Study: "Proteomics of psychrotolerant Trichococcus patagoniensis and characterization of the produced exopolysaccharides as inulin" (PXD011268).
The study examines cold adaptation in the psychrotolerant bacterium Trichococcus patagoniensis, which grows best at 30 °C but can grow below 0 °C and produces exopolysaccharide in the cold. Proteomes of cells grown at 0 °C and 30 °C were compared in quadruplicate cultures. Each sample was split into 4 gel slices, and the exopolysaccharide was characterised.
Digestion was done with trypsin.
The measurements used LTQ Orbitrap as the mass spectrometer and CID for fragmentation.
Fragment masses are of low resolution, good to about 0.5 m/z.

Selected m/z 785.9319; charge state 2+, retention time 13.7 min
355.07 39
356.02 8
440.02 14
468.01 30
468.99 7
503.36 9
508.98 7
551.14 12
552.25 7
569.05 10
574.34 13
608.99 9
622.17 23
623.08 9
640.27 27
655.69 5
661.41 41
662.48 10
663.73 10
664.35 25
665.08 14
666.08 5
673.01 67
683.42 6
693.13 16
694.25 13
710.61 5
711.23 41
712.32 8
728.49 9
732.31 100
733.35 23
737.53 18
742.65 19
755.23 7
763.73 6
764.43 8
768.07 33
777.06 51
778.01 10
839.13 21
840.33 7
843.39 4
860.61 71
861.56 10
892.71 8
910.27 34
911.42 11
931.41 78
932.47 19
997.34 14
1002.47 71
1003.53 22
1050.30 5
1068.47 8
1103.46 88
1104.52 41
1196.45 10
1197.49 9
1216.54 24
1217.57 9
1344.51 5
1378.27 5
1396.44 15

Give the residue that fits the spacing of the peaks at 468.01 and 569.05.
The gap equals 101.04 and corresponds to threonine (T), which has a residue mass of 101.05.

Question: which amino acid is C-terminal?
The residue is arginine (R).

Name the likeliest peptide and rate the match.
PEQITAAKASAQTVR (prob. 0.99)

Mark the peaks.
{"503.36": "y4", "574.34": "y5", "661.41": "y6", "732.31": "y7", "860.61": "y8", "931.41": "y9", "1002.47": "y10", "1103.46": "y11", "1216.54": "y12", "608.99": "y12^2", "1344.51": "y13", "673.01": "y13^2", "737.53": "y14^2", "355.07": "b3", "468.01": "b4", "569.05": "b5", "640.27": "b6", "711.23": "b7", "839.13": "b8", "910.27": "b9", "997.34": "b10", "1068.47": "b11", "1196.45": "b12", "1396.44": "b14", "843.39": "y8-NH3", "728.49": "y14-H2O^2", "551.14": "b5-H2O", "622.17": "b6-H2O", "693.13": "b7-H2O", "1050.30": "b11-H2O", "440.02": "a4", "777.06": "precursor-H2O^2", "356.02": "b3 isotope", "468.99": "b4 isotope", "662.48": "y6 isotope", "712.32": "b7 isotope", "733.35": "y7 isotope", "840.33": "b8 isotope", "861.56": "y8 isotope", "911.42": "b9 isotope", "932.47": "y9 isotope", "1003.53": "y10 isotope", "1104.52": "y11 isotope", "1197.49": "b12 isotope", "1217.57": "y12 isotope"}

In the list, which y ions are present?
y4, y5, y6, y7, y8, y9, y10, y11, y12, y13 and y14.

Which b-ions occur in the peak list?
b3, b4, b5, b6, b7, b8, b9, b10, b11, b12 and b14.